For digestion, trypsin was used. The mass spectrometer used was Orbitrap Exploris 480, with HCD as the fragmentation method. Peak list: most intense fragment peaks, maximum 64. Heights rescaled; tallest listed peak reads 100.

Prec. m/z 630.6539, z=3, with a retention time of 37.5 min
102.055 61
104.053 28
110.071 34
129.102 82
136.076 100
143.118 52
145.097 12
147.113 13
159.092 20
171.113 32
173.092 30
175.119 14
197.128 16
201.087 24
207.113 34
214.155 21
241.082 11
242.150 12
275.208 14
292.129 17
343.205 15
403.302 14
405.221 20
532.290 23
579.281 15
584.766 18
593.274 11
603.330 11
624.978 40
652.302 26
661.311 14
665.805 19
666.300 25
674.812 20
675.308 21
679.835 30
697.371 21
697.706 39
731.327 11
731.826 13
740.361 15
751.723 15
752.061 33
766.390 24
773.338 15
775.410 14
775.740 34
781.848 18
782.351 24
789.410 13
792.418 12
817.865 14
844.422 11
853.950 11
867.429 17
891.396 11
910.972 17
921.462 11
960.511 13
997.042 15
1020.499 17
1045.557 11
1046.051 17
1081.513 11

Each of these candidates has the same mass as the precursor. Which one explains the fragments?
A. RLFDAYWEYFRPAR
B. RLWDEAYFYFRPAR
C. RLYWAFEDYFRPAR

RLFDAYWEYFRPAR, listed as A. Count of matched b and y ions: 9 for A, 5 for B and 5 for C.

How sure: 99%
What each peak is:
m/z 102.055: imm E
m/z 136.076: imm Y
m/z 159.092: imm W
m/z 175.119: y1+
m/z 343.205: y3+
m/z 405.221: y6++
m/z 532.290: b4+
m/z 603.330: b5+
m/z 624.978: parent-NH3+++
m/z 679.835: y10++
m/z 766.390: b6+
m/z 792.418: y6-NH3+
m/z 867.429: y13++
m/z 921.462: y7-NH3+
m/z 1081.513: b8+